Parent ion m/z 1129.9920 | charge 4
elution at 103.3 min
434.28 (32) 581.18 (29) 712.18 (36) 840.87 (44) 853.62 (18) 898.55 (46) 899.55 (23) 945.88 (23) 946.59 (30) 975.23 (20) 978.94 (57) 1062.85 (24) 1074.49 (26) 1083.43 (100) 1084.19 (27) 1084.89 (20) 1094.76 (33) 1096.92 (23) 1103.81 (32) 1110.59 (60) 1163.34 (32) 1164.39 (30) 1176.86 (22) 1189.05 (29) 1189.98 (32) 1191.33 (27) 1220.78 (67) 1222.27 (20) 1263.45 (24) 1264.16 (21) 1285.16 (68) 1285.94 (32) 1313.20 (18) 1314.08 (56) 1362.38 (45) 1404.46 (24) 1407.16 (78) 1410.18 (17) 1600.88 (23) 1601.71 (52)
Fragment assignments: y4 = 434.28; y5 = 581.18; y6 = 712.18; b13++ = 840.87; y14++ = 853.62; b14++ = 898.55; y8 or y16++ = 946.59; y17++ = 975.23; b15++ = 978.94; y9 = 1074.49; b17++ = 1083.43; y19++ = 1096.92; b18++ = 1163.34; y20++ = 1176.86; b19++ = 1220.78; b20++ = 1285.16; b21++ = 1314.08; y24-H2O++ = 1410.18; b26++ = 1600.88
Peptide call: (+229.16)-EGVMEFLLANHPLDC(+57.02)PIC(+57.02)DQGGEC(+57.02)DLQDQSM(+15.99)MFGSDR - 0.70; (+229.16)-EGVMEFLLANHPLDC(+57.02)PIC(+57.02)DQGGEC(+57.02)DLQDQSMM(+15.99)FGSDR - 0.20

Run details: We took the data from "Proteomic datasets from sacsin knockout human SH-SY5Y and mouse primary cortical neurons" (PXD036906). Taxonomy: Mus musculus. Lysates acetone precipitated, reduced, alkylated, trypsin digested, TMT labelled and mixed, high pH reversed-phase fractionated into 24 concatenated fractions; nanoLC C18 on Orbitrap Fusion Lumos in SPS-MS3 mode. Digestion protease: trypsin. Peptides were fragmented with CID. Fragments were measured at unit resolution, so match them within 0.5 m/z.